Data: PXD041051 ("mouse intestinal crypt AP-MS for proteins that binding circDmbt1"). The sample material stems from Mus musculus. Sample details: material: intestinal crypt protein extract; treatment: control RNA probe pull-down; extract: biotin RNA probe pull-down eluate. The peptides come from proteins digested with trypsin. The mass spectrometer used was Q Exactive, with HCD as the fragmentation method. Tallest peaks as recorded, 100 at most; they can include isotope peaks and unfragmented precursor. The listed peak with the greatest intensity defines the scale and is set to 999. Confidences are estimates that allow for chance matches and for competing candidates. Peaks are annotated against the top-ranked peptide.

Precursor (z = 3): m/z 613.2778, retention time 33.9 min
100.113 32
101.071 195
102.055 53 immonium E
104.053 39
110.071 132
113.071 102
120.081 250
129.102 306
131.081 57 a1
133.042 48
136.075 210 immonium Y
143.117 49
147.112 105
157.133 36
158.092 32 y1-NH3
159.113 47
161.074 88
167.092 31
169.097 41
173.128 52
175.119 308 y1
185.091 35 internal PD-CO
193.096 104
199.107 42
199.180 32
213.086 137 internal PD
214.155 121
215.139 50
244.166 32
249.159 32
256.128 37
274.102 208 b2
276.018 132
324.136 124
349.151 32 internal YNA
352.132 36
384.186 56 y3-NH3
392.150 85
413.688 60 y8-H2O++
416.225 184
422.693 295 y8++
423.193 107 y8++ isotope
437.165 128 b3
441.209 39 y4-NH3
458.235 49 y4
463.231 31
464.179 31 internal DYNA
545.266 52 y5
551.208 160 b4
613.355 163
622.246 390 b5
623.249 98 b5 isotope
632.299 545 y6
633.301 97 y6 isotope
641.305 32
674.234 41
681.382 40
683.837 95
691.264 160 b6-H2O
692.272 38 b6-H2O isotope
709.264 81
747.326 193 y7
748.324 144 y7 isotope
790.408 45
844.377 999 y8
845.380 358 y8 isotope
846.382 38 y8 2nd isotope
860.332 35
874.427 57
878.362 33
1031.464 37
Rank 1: [+57.0215]-TDYNASVSVPDSSGPER, probability 75%